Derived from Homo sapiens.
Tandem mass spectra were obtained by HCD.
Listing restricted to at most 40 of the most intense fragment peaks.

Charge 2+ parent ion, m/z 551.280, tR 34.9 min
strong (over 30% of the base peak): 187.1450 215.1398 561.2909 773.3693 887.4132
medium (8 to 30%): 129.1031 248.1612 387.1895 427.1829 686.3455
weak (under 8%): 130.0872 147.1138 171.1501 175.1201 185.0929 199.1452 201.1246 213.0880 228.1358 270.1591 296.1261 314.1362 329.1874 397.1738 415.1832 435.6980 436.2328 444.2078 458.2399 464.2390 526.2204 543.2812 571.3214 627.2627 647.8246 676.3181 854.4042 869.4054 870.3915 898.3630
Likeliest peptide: TLNPDPSETK (firm, 99%)
Modifications: none | Chemical formula: C46H76N12O19 | Share of listed intensity explained: 87% | Bond coverage: 7 of 9 | Source protein: Isopentenyl-diphosphate delta-isomerase 2 (IDI2, Q9BXS1) | Position in protein: 160-169 | Species: Homo sapiens | Neutral mass: 1100.545 Da
Fragment annotation:
129.1031,y(1)-H2O
130.0872,y(1)-NH3
147.1138,y(1)
185.0929,int(PS)
187.1450,a(2)
213.0880,int(PD)
215.1398,b(2)
228.1358,int(LN)
248.1612,y(2)
296.1261,int(PSE-H2O)
314.1362,int(PSE)
329.1874,b(3)
387.1895,y(7)^2
397.1738,int(PDPS)
415.1832,int(PSET)
435.6980,y(8)-NH3^2
444.2078,y(8)^2
464.2390,y(4)
526.2204,int(PDPSE)
543.2812,y(5)-H2O
561.2909,y(5)
627.2627,int(PDPSET)
676.3181,y(6)
773.3693,y(7)
854.4042,b(8)
869.4054,y(8)-H2O
870.3915,y(8)-NH3
887.4132,y(8)